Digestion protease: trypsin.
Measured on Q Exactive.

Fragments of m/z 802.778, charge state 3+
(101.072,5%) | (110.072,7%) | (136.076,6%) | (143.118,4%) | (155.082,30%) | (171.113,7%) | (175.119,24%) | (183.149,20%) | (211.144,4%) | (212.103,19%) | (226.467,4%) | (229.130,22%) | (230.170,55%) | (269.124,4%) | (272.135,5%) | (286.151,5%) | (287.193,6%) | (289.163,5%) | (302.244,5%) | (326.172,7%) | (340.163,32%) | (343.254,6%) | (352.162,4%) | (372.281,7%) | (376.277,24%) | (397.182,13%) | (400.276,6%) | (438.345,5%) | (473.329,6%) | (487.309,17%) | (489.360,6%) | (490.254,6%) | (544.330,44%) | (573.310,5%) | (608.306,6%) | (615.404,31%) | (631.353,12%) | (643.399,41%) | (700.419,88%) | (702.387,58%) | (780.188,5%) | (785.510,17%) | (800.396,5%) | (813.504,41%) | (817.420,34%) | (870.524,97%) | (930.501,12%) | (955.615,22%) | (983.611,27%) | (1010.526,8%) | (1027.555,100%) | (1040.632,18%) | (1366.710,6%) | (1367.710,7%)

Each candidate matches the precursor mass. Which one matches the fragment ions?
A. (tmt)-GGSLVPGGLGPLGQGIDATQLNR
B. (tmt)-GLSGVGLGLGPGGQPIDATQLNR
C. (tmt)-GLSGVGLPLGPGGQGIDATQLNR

The answer is B.

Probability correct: 99%
Ions assigned:
  1027.555 y(9)
  870.524 b(8)
  700.419 b(6)
  702.387 y(6)
  230.170 intact tag
  544.330 b(4)
  643.399 b(5)
  813.504 b(7)
  817.420 y(7)
  340.163 PGGQ internal
  615.404 a(5)
  155.082 GP internal
  983.611 b(9)
  175.119 y(1)
  955.615 a(9)
  183.149 PI-CO internal
  212.103 GPG internal
  1040.632 b(10)
  785.510 a(7)
  487.309 b(3)
  631.353 y(5)
  930.501 y(8)
  1010.526 y(9)-NH3
  1367.710 y(13) isotope
  326.172 PID internal
  171.113 GL internal
  372.281 a(2)
  287.193 b(1)
  1366.710 y(13)
  400.276 b(2)
  289.163 y(2)
  800.396 y(7)-NH3
  272.135 y(2)-NH3
  101.072 immonium Q
  269.124 GPGG internal
  143.118 GL-CO internal
  211.144 PI internal